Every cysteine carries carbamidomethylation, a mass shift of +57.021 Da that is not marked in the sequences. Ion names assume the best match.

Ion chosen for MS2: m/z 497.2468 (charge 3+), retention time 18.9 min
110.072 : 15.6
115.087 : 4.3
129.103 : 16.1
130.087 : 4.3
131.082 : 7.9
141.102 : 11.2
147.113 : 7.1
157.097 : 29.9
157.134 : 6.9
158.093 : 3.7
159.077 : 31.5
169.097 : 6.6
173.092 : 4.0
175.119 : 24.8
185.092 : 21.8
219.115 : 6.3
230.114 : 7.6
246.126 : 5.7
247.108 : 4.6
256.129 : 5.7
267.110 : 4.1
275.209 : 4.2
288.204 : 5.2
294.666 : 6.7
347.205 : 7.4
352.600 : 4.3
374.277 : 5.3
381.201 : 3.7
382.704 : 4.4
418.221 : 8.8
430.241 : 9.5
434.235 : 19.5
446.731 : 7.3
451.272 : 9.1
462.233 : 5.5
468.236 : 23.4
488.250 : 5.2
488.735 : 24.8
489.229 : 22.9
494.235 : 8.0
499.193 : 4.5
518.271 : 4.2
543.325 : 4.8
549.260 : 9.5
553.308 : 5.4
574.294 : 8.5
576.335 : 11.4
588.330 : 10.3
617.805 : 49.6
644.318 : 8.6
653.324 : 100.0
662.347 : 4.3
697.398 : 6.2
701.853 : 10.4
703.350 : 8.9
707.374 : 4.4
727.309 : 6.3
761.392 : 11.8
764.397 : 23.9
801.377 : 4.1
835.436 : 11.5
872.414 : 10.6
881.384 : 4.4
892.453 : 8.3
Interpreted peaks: 175.119 y_1+ +R, 434.235 y_4+ +AST, 549.260 y_5+ +D, 662.347 y_6+ +L, 574.294 y_10++, 617.805 y_11++ +S, 653.324 y_12++ +A, 701.853 y_13++ +P, 468.236 y_13+++, 185.092 b_2+ +SP, 256.129 b_3+ +A, 158.093 y_1-NH3+, 644.318 y_12-H2O++, 462.233 b_9-H2O++, 157.097 a_2+, 131.082 int. AS-CO, 141.102 int. PA-CO, 159.077 int. AS, 169.097 int. PA, 230.114 int. ASA
Interpretation: SPASAREELDASTR
Chance of being right: 99%
PTMs: none; Precursor error: +1.2 ppm; Intensity explained: 52%; Precursor neutral mass: 1488.719 Da; Order taken from the database: A5-E8, A11-T13

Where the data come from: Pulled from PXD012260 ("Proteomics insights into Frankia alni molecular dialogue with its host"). The material is from Frankia alni ACN14a. Sample details: strain: ACN14a. Digest: trypsin. What were the spectra measured on? Q Exactive.